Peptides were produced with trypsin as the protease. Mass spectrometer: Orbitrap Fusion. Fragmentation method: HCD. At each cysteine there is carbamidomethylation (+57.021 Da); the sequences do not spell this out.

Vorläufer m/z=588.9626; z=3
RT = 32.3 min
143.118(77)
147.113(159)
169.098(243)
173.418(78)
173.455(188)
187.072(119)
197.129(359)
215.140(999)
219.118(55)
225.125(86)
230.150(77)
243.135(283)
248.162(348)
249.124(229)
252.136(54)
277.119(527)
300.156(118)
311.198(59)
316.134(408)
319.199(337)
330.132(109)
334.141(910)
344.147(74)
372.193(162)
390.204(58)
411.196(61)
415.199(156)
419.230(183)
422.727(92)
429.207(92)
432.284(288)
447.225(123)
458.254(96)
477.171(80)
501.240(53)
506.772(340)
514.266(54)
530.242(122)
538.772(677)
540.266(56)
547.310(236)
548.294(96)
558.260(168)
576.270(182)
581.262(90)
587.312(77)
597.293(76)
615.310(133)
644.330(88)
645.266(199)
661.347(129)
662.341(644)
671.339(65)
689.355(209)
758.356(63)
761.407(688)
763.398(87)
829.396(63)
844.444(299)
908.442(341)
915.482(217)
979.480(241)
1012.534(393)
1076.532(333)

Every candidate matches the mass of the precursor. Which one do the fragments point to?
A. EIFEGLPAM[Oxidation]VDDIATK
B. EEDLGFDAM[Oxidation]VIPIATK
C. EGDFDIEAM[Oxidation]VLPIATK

The answer is A. The b and y ion matches total 15 for A, 4 for B and 5 for C.

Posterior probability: 0.99
Peaks accounted for: 215.140 -> a2 | 334.141 -> internal FEG | 761.407 -> y7 | 538.772 -> y10++ | 662.341 -> y6 | 277.119 -> internal FE | 316.134 -> internal PAM[Oxidation] | 1012.534 -> y10-CH4SO | 248.162 -> y2 | 908.442 -> y8 | 506.772 -> y10-CH4SO++ | 319.199 -> y3 | 1076.532 -> y10 | 844.444 -> y8-CH4SO | 432.284 -> y4 | 243.135 -> b2 | 169.098 -> internal PA | 979.480 -> y9 | 547.310 -> y5 | 249.124 -> internal FE-CO | 915.482 -> y9-CH4SO | 689.355 -> b6 | 576.270 -> b5 | 558.260 -> b5-H2O | 372.193 -> b3-H2O | 147.113 -> y1 | 615.310 -> y12-NH3++ | 447.225 -> internal IFEG | 187.072 -> internal EG | 300.156 -> internal EGL | 330.132 -> internal VDD | 644.330 -> y6-H2O | 225.125 -> b2-H2O | 230.150 -> y2-H2O | 344.147 -> internal DDI | 671.339 -> b6-H2O | 390.204 -> b3 | 501.240 -> b4-H2O